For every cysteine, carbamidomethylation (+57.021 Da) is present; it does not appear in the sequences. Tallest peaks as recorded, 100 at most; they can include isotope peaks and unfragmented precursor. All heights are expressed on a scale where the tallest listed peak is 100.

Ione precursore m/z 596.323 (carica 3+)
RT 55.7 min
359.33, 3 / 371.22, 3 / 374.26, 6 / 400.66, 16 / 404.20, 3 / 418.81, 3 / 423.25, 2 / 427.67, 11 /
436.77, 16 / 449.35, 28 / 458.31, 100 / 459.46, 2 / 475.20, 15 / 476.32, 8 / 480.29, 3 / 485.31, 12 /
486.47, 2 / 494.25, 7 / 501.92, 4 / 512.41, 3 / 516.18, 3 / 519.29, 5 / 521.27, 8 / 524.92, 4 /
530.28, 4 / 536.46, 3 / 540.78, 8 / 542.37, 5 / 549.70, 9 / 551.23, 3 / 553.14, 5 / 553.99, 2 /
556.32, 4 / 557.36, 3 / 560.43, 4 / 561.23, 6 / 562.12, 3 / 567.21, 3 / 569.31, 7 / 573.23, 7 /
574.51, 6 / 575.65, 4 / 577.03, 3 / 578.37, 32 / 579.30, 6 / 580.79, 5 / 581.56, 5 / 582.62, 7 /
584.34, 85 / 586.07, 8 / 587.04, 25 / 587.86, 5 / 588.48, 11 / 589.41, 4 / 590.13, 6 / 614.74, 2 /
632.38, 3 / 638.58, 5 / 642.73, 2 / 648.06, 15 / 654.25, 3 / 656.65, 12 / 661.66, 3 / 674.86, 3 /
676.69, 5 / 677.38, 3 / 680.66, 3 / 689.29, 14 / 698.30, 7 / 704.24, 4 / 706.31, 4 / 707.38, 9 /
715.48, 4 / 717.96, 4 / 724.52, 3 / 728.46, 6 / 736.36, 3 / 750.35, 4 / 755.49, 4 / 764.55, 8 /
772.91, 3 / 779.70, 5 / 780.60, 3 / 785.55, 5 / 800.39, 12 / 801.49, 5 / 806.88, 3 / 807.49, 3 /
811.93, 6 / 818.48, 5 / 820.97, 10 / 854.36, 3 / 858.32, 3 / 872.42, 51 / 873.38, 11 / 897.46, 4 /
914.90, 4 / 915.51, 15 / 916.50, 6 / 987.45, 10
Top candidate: LRLESEGSPETLTNLK, probability 99%
Modified residues: none
Chemical formula: C76H131N21O28
Intensity explained: 46%
Bond coverage: 8 of 15
Protein's organism: Rattus norvegicus
Precursor neutral mass: 1785.947 Da
Stretches of unproven order: L1-E6, G7-S8, N14-L15
Identified fragments:
374.26 → y3
427.67 → b8-H2O 2+
436.77 → b8 2+
449.35 → y8-H2O 2+
458.31 → y8 2+
475.20 → y4
485.31 → b9 2+
521.27 → y10-H2O 2+
549.70 → b10 2+
588.48 → y5
589.41 → y5 iso1
648.06 → b12-H2O 2+
656.65 → b12 2+
689.29 → y6
707.38 → b13 2+
728.46 → b6
800.39 → y7-H2O
801.49 → y7-H2O iso1
818.48 → y7
820.97 → b15 2+
872.42 → b8
873.38 → b8 iso1
915.51 → y8
916.50 → y8 iso1

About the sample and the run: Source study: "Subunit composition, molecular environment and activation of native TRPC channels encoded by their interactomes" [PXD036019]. Species listed for the study: Mus musculus and Rattus norvegicus. Recorded for this sample: material: brain plasma membrane-enriched fraction; extract: solubilised in ComplexioLyte CL-91. The peptides result from digestion with trypsin. Fragmented using CID. Fragment m/z values are accurate only to about 0.5.